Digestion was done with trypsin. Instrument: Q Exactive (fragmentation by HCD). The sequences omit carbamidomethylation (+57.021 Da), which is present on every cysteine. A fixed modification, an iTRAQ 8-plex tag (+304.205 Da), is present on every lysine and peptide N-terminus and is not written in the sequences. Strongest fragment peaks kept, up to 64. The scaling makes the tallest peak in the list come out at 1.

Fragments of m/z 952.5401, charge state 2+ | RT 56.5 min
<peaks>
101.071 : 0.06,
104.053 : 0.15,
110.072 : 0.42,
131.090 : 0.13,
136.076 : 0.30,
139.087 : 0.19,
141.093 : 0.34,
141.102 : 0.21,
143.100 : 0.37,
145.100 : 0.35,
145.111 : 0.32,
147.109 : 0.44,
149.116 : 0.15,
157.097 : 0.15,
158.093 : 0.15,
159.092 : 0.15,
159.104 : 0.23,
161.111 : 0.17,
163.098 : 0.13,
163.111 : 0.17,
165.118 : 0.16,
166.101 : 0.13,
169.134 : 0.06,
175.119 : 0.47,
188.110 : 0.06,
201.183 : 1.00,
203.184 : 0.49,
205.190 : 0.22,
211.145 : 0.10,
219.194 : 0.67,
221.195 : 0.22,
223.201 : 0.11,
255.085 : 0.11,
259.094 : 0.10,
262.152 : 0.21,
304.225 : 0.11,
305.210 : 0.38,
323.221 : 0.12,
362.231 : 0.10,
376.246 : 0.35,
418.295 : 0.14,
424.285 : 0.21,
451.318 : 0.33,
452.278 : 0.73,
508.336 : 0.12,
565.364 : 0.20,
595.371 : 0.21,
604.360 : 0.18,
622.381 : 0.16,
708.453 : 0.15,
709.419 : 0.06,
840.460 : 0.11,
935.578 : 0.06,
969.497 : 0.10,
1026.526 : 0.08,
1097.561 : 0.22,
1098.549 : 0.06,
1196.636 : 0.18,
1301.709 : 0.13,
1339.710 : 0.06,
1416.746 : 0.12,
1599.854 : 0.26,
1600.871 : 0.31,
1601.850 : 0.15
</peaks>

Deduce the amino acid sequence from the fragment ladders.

Neutral precursor mass: 1903.066 Da, from m/z 952.5401 at charge 2+.

y ladder from the C-terminus, baseline water + proton = 19.018:
y1 451.318: +432.300 = K(+304.21)
y2 508.336: +57.018 = G
y3 595.371: +87.035 = S
y4 708.453: +113.082 = L/I
y(n) 935.578: +227.125 = a gap that may be A + R, or L/I + N, or Q + V (this step gives no order)
y(n) 1339.710: +404.132 = an unassigned stretch
What remains between the final y ion and the whole peptide (MH+)? 564.36 = a gap that may be F + L/I, after taking off the terminal +304.21 (this step gives no order)

b series, read from the N-terminus, beginning at a proton (1.007):
b1 452.278: +451.271 = F with the terminal +304.21
b2 565.364: +113.086 = L/I
b3 622.381: +57.017 = G
b4 709.419: +87.038 = S
b5 840.460: +131.041 = M
b6 969.497: +129.037 = E
b7 1026.526: +57.029 = G
b8 1097.561: +71.035 = A
b9 1196.636: +99.075 = V

The peptide comes out as FLGSMEGAVLSGK, calculated mass 1903.070 Da. Note that the steps do not separate L from I.

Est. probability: 0.99
Explained peaks:
m/z 104.053: Imm-M
m/z 305.210: intact tag
m/z 424.285: a1+
m/z 451.318: y1+
m/z 452.278: b1+
m/z 508.336: y2+
m/z 565.364: b2+
m/z 595.371: y3+
m/z 622.381: b3+
m/z 708.453: y4+
m/z 709.419: b4+
m/z 840.460: b5+
m/z 935.578: y7+
m/z 969.497: b6+
m/z 1026.526: b7+
m/z 1097.561: b8+
m/z 1196.636: b9+
m/z 1339.710: y11+